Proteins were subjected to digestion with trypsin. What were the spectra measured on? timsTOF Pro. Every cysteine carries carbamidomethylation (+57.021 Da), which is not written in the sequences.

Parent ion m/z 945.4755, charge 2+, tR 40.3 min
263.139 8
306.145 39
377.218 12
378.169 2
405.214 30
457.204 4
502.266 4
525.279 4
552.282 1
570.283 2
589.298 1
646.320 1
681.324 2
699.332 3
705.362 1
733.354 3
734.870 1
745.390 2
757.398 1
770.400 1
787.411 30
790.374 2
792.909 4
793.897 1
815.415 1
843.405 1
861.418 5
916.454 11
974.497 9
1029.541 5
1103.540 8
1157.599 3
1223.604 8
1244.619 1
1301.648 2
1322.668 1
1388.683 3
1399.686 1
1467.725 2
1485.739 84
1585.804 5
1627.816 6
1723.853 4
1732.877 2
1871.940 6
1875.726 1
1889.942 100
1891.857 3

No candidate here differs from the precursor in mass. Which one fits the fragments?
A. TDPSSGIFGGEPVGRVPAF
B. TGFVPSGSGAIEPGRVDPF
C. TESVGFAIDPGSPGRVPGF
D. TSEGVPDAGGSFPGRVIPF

Answer: B, TGFVPSGSGAIEPGRVDPF. b and y ions matched to peaks: 1 for A, 22 for B, 0 for C and 2 for D.

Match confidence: 0.99
Assignments: 263.139 is y2+; 378.169 is y3+; 787.411 is y7+; 916.454 is y8+; 1029.541 is y9+; 1157.599 is y11+; 1244.619 is y12+; 1301.648 is y13+; 1388.683 is y14+; 1485.739 is y15+; 792.909 is y16++; 306.145 is b3+; 405.214 is b4+; 502.266 is b5+; 589.298 is b6+; 646.320 is b7+; 733.354 is b8+; 790.374 is b9+; 861.418 is b10+; 974.497 is b11+; 1103.540 is b12+; 1627.816 is b17+; 1467.725 is y15-H2O+; 843.405 is b10-H2O+; 377.218 is a4+; 705.362 is a8+; 1889.942 is p+; 457.204 is internal PSGSGA; 525.279 is internal PGRVD